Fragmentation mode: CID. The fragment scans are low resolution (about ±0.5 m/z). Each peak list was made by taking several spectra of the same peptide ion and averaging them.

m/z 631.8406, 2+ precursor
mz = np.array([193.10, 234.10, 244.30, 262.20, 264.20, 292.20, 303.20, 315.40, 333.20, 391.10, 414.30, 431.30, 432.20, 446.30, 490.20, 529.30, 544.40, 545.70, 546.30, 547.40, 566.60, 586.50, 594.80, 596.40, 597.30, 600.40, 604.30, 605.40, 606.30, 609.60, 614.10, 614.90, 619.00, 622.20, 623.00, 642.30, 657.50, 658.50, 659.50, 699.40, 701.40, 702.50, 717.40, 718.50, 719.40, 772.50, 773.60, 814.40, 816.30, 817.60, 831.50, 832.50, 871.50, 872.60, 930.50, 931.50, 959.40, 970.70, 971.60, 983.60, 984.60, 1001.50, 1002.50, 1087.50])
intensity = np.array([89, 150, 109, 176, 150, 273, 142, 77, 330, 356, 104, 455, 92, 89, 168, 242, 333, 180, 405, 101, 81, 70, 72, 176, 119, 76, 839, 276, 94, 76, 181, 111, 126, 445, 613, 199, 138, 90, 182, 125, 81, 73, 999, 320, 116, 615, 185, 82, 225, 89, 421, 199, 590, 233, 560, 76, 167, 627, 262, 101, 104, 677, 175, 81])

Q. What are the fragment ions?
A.
  333.20 y(3)
  446.30 y(4)
  604.30 y(6)
  717.40 y(7)
  930.50 y(9)
  1001.50 y(10)
  262.20 b(2)
  546.30 b(5)
  586.50 y(6)-H2O
  642.30 b(6)-NH3
  234.10 a(2)
  529.30 y(5)-H2O or b(5)-NH3
  699.40 y(7)-H2O or b(7)-NH3
  623.00 precursor-H2O++
  605.40 y(6) isotope
  718.50 y(7) isotope
  931.50 y(9) isotope
  1002.50 y(10) isotope

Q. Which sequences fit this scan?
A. {"NFANVIGTIGEK": "99%"}

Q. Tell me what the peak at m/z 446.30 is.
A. Assignment for m/z 446.30: y(4), i.e. the last 4 residues (IGEK), charge 1+.

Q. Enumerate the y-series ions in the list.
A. y3, y4, y6, y7, y9 and y10.

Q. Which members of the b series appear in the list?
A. b2 and b5.

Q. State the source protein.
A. Elongator complex protein 1 (elp1, O59704), residues 1204 to 1215.